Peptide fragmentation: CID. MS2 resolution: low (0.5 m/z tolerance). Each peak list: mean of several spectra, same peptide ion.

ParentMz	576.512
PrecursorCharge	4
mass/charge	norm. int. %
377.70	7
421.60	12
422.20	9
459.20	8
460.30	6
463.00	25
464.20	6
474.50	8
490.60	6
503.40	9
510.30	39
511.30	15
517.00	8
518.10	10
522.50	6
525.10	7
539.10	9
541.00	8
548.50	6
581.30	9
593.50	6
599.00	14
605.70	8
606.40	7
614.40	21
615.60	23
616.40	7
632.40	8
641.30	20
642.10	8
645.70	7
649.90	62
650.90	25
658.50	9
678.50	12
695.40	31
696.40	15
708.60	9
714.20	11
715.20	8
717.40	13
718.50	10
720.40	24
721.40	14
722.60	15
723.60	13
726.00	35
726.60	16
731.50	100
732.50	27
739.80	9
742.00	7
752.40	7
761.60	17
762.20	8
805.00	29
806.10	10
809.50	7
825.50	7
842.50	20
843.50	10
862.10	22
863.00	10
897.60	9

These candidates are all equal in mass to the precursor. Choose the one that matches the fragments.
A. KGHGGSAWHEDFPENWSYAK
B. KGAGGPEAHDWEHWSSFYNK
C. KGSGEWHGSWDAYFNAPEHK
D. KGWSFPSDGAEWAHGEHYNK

Answer: C
b and y ions matched to peaks: 9 for A, 5 for B, 23 for C and 6 for D.

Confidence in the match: 99%
Interpreted peaks:
| m/z | ion |
|---|---|
| 459.20 | b5 |
| 510.30 | y4 |
| 511.30 | y4 isotope |
| 581.30 | y5 |
| 614.40 | b11(2+) |
| 649.90 | b12(2+) |
| 695.40 | y6 |
| 696.40 | y6 isotope |
| 726.00 | y19(3+) |
| 731.50 | b13(2+) |
| 761.60 | y13(2+) |
| 805.00 | b14(2+) |
| 825.50 | y7-NH3 |
| 842.50 | y7 |
| 843.50 | y7 isotope |
| 862.10 | b15(2+) |
| 897.60 | b16(2+) |